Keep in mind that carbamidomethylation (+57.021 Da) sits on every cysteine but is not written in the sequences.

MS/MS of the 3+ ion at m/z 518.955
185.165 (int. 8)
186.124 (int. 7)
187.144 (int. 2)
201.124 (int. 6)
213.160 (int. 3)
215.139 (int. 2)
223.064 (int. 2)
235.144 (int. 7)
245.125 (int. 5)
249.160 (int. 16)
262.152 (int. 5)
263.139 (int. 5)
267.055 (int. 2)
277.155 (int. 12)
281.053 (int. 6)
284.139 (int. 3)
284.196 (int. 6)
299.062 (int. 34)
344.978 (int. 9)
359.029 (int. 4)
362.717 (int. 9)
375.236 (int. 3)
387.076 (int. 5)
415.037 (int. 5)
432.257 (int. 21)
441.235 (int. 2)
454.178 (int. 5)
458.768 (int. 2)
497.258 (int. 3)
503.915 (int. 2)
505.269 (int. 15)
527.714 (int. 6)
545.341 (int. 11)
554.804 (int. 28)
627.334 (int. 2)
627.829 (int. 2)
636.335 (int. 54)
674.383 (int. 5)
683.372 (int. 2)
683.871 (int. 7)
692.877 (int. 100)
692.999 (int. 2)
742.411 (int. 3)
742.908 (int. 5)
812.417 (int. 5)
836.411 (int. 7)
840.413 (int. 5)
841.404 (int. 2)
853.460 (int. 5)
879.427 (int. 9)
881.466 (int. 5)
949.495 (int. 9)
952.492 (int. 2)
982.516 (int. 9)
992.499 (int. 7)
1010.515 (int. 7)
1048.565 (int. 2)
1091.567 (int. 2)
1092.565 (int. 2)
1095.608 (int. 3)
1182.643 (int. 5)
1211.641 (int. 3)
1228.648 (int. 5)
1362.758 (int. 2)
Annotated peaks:
185.165 → internal VL-CO
201.124 → internal IS
213.160 → internal VL
235.144 → internal YV-CO
245.125 → y2-NH3
249.160 → internal LY-CO
262.152 → y2
263.139 → internal YV
277.155 → internal LY
284.196 → b3
375.236 → y3
432.257 → y4
505.269 → y9^2+
545.341 → y5
554.804 → y10^2+
627.334 → y11-H2O^2+
636.335 → y11^2+
674.383 → y6
683.871 → y12-H2O^2+
692.877 → y12^2+
742.411 → y13^2+
879.427 → y8-NH3
992.499 → b9-H2O
1010.515 → b9
1091.567 → y10-NH3
1092.565 → y10-NH3 isotope
Candidates, best first:
1) AVLYVIAEELGISR, carrying a sodium ion in place of a proton (+21.982 Da) at an undetermined site (fairly high, 90%)
Measured neutral mass: 1553.843 Da

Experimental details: Sample details: organism: Escherichia coli prey with Bdellovibrio bacteriovorus predator; strain: B. bacteriovorus HD100 Δbd0875 on E. coli S17-1; material: empty bdelloplasts enriched by Percoll gradient; genotype: predator deletion of bd0875 (MIDAS adhesin). enzyme=trypsin. Mass spectrometer: Q Exactive. Fragmentation method: HCD.